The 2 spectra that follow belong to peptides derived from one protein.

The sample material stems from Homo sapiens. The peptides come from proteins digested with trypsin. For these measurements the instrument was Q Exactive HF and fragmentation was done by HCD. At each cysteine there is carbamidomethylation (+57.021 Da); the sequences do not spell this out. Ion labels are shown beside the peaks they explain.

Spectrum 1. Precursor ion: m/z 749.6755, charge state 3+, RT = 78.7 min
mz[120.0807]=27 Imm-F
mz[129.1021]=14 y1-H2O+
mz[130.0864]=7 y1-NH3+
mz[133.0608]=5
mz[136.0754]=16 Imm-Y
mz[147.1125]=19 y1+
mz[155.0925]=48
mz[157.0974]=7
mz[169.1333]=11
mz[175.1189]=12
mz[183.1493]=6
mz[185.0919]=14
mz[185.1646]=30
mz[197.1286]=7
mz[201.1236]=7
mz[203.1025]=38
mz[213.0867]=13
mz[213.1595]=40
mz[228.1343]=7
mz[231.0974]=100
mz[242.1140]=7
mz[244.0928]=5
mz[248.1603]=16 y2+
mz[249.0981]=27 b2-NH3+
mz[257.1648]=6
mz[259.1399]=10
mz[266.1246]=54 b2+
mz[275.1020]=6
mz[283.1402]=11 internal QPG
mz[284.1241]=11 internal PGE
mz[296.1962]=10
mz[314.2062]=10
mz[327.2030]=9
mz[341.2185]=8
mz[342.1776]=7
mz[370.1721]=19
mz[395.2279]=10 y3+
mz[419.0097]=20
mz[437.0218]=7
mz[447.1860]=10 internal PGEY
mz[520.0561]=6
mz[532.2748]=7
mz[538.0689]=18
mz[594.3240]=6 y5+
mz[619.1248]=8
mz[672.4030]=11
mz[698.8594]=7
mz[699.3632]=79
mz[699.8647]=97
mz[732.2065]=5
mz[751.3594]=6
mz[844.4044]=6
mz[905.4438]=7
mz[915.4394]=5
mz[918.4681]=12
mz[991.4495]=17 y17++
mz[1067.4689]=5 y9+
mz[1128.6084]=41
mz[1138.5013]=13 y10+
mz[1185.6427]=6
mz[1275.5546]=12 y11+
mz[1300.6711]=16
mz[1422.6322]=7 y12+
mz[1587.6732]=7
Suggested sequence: HQPGEYIFHAENDDAQFTK (0.99)

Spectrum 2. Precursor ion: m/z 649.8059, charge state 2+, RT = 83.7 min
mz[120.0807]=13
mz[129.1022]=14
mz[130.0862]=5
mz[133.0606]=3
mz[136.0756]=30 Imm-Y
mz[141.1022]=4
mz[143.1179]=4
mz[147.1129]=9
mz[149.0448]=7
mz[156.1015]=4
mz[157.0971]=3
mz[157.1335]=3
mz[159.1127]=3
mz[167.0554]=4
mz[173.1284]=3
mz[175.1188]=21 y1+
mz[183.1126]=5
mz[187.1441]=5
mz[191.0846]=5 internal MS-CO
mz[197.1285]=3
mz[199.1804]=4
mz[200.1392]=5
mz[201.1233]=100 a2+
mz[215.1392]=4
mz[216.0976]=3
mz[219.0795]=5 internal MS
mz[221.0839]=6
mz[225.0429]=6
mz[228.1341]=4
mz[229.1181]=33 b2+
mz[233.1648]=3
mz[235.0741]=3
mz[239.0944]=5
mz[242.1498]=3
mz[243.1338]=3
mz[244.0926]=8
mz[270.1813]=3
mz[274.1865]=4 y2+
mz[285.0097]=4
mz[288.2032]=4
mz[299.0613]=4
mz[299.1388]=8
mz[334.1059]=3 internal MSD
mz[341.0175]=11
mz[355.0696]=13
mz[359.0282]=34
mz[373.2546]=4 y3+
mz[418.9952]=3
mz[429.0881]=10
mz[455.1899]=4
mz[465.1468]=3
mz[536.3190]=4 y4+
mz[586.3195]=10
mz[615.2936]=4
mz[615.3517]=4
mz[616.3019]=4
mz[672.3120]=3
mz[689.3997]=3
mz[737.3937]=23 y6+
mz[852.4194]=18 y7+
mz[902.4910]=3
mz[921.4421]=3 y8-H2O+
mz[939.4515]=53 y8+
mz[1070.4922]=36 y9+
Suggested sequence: DIMSDSNYVVR (0.99)

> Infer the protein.
Receptor-type tyrosine-protein kinase FLT3 (FLT3, P36888).

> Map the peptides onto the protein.
HQPGEYIFHAENDDAQFTK (411-429), DIMSDSNYVVR (835-845).

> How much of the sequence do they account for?
3% coverage, from 30 of 993 residues.